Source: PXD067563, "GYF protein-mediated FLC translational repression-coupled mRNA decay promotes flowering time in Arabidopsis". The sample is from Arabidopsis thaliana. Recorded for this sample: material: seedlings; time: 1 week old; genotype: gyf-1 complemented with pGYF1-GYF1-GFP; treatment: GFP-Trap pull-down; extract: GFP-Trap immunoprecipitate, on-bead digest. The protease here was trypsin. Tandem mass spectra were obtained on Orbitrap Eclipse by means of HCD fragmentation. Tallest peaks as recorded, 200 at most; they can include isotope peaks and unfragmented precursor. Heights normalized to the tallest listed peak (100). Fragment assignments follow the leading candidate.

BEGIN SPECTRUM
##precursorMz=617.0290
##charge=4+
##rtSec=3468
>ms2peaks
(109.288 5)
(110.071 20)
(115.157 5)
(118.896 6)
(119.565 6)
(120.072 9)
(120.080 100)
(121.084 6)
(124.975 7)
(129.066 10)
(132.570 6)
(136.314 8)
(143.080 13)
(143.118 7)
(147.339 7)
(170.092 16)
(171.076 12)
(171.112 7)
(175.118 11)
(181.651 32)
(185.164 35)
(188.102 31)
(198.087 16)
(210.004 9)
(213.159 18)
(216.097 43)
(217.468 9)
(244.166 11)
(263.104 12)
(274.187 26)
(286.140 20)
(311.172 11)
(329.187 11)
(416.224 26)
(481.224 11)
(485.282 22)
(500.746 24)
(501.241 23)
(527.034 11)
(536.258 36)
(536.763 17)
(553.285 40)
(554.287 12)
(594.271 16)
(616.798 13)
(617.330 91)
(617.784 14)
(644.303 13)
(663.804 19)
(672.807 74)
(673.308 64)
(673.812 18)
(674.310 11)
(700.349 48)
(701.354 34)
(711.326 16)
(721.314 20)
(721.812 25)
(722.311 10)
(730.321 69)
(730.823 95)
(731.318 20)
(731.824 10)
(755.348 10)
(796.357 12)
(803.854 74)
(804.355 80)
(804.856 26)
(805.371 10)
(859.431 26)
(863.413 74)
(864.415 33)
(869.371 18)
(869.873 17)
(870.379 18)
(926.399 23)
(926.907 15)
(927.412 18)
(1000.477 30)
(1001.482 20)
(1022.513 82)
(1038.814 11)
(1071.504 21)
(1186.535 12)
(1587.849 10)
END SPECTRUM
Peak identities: 120.080 imm. F; 730.823 y13++ isotope; 804.355 y14++ isotope; 672.807 y12++; 863.413 y7; 803.854 y14++; 730.321 y13++; 673.308 y12++ isotope; 700.349 y6; 216.097 b2; 553.285 y5; 536.258 y9++; 701.354 y6 isotope; 864.415 y7 isotope; 188.102 a2; 1000.477 y8; 416.224 y4; 804.856 y14++ 2nd isotope; 721.812 y13-NH3++; 500.746 y8++; 926.399 y16++; 1071.504 y9; 110.071 imm. H; 286.140 internal-LDG; 721.314 y13-H2O++; 731.318 y13++ 2nd isotope; 1001.482 y8 isotope; 663.804 y12-H2O++; 870.379 y15++ 2nd isotope; 869.371 y15++; 927.412 y16++ 2nd isotope; 673.812 y12++ 2nd isotope; 869.873 y15++ isotope; 536.763 y9++ isotope; 198.087 b2-H2O; 711.326 b7-NH3; 926.907 y16++ isotope; 644.303 y11++; 263.104 internal-FD; 554.287 y5 isotope; 1186.535 y10; 175.118 y1; 674.310 y12++ 3rd isotope; 311.172 b3-H2O; 329.187 b3; 731.824 y13++ 3rd isotope; 722.311 y13-NH3++ isotope; 171.112 internal-GL; 143.118 internal-GL-CO; 121.084 imm. F isotope
Proposed sequence: NTLDGLNMFDGTDAHYFHSGPR
Conf.: 0.99
PTMs: none | Elemental formula: C107H153N31O35S | Intensity explained: 71% | Bond coverage: 16 of 21 | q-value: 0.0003 | Measured neutral mass: 2464.087 Da | Residues whose order the peaks leave open: N1-T2, D4-L6, S19-P21